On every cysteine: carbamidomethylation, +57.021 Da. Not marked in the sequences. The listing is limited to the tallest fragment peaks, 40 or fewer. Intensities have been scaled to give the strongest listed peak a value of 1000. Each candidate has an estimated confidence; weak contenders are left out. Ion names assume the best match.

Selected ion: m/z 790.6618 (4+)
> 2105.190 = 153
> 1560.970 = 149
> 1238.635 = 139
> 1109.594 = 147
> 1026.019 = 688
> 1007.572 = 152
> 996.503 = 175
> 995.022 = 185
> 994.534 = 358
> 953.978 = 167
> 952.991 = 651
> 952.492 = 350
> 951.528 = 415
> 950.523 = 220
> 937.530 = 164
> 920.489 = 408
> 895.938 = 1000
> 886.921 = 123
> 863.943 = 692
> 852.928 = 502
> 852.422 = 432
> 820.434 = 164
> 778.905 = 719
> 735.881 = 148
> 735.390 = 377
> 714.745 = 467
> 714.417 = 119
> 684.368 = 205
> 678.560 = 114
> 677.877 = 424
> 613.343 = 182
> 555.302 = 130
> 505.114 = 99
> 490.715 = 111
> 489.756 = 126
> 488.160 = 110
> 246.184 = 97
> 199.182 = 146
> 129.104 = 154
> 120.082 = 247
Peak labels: 613.343 y5+; 937.530 y8+ +PVQ; 677.877 y11++ +NFR; 735.390 y12++ +D; 778.905 y13++ +S; 852.422 y14++ +M(+15.99); 895.938 y15++ +S; 952.492 y16++ +L; 1026.019 y17++ +F; 1238.635 y21++; 684.368 b6+; 996.503 b9+ +PSQ; 1109.594 b10+ +I; 920.489 y8-NH3+; 863.943 y15-CH4SO++; 886.921 y15-H2O++; 199.182 a2+; 120.082 Imm-F; 852.928 y14++ isotope; 952.991 y16++ isotope
Proposed sequence: LLSQNQPSQIFLSM(+15.99)SDNFRPVQPLNNR - fairly confident, 90%
Mods: oxidation on M14 | Calculated monoisotopic mass: 3158.5931 Da | Cleavages seen: 11 of 26 | Protein's organism: Homo sapiens | Residues the ladder does not order: L1-Q6, P7-Q9, N17-R19, P20-Q22, P23-R27

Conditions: This one is from Homo sapiens. Proteins were cut into peptides with trypsin. The fragments were produced by HCD.